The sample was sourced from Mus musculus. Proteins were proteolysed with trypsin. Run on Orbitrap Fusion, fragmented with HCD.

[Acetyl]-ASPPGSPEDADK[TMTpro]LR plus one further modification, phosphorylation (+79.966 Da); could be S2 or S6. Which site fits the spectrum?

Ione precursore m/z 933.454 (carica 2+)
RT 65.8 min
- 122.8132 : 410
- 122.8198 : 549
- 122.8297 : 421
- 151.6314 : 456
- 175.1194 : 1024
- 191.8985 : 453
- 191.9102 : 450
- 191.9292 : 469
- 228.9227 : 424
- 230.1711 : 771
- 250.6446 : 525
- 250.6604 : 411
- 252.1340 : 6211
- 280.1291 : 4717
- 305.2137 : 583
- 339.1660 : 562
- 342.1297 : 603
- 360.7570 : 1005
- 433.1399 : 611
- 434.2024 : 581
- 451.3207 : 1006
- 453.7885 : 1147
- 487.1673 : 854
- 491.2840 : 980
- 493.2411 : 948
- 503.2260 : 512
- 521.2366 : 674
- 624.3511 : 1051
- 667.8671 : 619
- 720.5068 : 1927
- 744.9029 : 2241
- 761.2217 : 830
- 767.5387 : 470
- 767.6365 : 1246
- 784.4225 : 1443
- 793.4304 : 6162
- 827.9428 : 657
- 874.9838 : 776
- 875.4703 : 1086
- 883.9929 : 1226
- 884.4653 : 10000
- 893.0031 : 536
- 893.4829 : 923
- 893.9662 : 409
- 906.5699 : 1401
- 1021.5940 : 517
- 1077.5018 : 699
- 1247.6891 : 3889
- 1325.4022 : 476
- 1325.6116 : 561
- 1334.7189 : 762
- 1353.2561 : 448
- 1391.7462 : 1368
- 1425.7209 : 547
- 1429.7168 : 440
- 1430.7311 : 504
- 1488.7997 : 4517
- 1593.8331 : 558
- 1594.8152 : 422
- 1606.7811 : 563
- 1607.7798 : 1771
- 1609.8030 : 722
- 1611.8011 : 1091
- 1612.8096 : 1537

Supporting ion data: y11(2+) at 744.9029, y12(2+) at 793.4304 and y11 at 1488.7997. Fit: S2, not S6. The location is S2: [Acetyl]-AS[Phospho]PPGSPEDADK[TMTpro]LR.

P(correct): 0.99
Peak identities:
y1: 175.1194
internal PPG: 252.1340
b3-H3PO4: 280.1291
intact tag: 305.2137
internal PPGS: 339.1660
internal PED: 342.1297
b5-H3PO4: 434.2024
b6-H3PO4: 521.2366
y8(2+): 624.3511
y9(2+): 667.8671
y3: 720.5068
y11(2+): 744.9029
y12-H2O(2+): 784.4225
y12(2+): 793.4304
y13-H3PO4(2+): 827.9428
prec-H3PO4(2+): 884.4653
y5: 906.5699
y6: 1021.5940
y8: 1247.6891
y9: 1334.7189
y10: 1391.7462
y11: 1488.7997